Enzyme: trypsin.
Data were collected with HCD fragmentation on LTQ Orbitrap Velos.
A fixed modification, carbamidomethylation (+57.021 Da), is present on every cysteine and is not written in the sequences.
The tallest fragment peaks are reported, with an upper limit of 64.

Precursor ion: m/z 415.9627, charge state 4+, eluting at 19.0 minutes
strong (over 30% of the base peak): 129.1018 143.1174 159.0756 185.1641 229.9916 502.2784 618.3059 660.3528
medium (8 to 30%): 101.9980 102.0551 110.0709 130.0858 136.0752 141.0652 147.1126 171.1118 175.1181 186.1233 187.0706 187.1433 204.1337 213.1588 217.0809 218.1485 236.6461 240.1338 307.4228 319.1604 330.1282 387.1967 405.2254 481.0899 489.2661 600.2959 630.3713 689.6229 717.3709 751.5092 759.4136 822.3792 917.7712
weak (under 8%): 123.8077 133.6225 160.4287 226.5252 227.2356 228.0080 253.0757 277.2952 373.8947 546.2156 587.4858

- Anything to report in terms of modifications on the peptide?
  Nope.

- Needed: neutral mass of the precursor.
  A neutral mass of 1659.822 Da follows from (m/z − 1.00728) × 4.

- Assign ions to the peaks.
  175.1181 (y1), 405.2254 (y3), 502.2784 (y4), 630.3713 (y5), 759.4136 (y6), 186.1233 (b2), 387.1967 (b4), 102.0551 (imm. E)

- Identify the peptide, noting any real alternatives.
  1) GKNSIDASEEKPVMR (0.99)